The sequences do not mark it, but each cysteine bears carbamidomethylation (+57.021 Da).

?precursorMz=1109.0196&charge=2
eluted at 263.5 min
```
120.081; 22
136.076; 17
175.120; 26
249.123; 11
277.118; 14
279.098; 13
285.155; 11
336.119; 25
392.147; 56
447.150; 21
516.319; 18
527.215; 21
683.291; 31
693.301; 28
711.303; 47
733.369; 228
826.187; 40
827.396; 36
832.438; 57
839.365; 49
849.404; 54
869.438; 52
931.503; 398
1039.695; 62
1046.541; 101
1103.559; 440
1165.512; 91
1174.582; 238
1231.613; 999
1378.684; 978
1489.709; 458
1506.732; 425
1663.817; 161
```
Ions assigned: y1 175.12, y4 516.32, y6 733.37, y7 832.44, y8 931.50, y9 1046.54, y10 1103.56, y11 1174.58, y12 1231.61, y13 1378.68, y14 1506.73, b2 277.12, b3 392.15, b6 711.30, b7 839.37, y14-NH3 1489.71, b6-H2O 693.30, a2 249.12, int DY 279.10, int GVQ 285.16, int DYG 336.12, immonium F 120.08, immonium Y 136.08
Possible peptides:
1. FEDYGVQFGAGDVVGCLLDR - 0.99
Mods: only the fixed ones; Calculated monoisotopic mass: 2216.0208 Da; Mass error: +1.7 ppm; Share of listed intensity explained: 89%; Bond coverage: 13 of 19; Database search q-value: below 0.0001; From protein: DEAD box protein 1 (BN1205_040745, A0A125YJL1); Taxon: Toxoplasma gondii; Precursor neutral mass: 2216.025 Da; Residues whose order the peaks leave open: F1-E2, Y4-V6, G15-C16, L17-D19

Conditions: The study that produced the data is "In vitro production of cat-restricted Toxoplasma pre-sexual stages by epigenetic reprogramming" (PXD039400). Species listed for the study: Homo sapiens and Toxoplasma gondii RH. Recorded for this sample: strain: RH AP2XII-1 mAID / AP2XI-2 mAID; material: infected human foreskin fibroblast cells; genotype: AP2XII-1 and AP2XI-2 conditional double knockdown (auxin-inducible degron); treatment: indole-3-acetic acid (AP2 depletion); time: 48 h; medium: DMEM with 10% fetal bovine serum. The peptides result from digestion with trypsin. Tandem mass spectra were obtained on Q Exactive HF.